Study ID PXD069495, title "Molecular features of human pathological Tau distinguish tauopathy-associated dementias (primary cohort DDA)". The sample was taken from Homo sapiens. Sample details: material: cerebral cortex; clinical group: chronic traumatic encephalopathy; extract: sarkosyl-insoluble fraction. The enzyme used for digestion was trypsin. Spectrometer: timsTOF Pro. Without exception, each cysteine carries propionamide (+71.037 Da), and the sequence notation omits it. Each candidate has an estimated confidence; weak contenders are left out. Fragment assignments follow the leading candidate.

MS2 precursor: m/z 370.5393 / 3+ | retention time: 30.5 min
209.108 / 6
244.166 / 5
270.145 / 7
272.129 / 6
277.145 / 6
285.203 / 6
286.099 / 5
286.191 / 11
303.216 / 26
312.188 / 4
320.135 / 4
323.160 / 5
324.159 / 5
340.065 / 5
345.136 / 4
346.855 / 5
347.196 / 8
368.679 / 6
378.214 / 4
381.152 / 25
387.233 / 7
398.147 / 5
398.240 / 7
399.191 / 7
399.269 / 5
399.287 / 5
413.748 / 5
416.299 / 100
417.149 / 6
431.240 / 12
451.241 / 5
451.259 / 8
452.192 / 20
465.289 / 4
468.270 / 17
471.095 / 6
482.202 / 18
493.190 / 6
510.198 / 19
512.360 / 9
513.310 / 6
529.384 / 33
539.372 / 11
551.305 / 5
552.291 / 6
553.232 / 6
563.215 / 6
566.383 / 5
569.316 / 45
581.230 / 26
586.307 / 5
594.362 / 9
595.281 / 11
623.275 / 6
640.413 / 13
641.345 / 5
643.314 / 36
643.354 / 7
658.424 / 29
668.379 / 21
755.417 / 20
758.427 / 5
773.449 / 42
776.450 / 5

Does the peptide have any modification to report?
The answer is no.

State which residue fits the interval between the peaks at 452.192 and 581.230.
The peaks are 129.038 apart, matching glutamate (E) with residue mass 129.043.

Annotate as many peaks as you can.
416.299 → y3
773.449 → y6
529.384 → y4
658.424 → y5
303.216 → y2
581.230 → b6
381.152 → int HGAD
452.192 → b5
640.413 → y5-18
286.191 → y2-17
512.360 → y4-17
451.259 → y8^2+
387.233 → y6^2+
285.203 → y2-18
563.215 → b6-18
399.269 → y3-17
413.748 → y7-18^2+

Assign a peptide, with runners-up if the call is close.
- AHGADELLKR - very high

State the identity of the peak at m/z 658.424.
The annotation at m/z 658.424 is y5, which stands for the last 5 residues (ELLKR), charge 1+.